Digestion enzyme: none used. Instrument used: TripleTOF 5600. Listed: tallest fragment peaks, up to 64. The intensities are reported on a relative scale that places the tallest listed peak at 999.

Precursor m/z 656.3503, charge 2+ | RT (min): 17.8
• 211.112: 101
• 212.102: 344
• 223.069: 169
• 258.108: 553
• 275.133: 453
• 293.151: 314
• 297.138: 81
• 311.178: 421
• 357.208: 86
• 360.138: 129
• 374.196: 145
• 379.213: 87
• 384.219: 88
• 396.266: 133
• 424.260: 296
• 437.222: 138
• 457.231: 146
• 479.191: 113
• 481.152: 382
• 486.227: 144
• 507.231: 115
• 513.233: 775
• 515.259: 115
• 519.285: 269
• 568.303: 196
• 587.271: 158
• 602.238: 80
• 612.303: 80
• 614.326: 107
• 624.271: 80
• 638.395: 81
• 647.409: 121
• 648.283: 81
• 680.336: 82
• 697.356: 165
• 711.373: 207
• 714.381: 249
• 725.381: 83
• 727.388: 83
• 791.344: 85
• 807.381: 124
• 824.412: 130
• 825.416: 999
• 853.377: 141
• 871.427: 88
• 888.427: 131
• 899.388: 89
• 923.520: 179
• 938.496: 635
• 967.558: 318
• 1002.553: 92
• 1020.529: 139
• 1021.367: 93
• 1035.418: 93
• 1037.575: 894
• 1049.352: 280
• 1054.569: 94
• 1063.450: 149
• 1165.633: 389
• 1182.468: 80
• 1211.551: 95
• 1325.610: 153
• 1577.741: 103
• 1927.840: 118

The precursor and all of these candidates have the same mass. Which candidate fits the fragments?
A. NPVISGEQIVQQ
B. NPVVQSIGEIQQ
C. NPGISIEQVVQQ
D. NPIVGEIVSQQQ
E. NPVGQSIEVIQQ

A, which is NPVISGEQIVQQ.

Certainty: 0.99
Annotation:
275.133 y2
374.196 y3
888.427 y8
212.102 b2
311.178 b3
424.260 b4
568.303 b6
697.356 b7
825.416 b8
938.496 b9
1037.575 b10
1165.633 b11
258.108 y2-NH3
727.388 y6-NH3
871.427 y8-NH3
293.151 b3-H2O
680.336 b7-NH3
807.381 b8-H2O
1020.529 b10-NH3
396.266 a4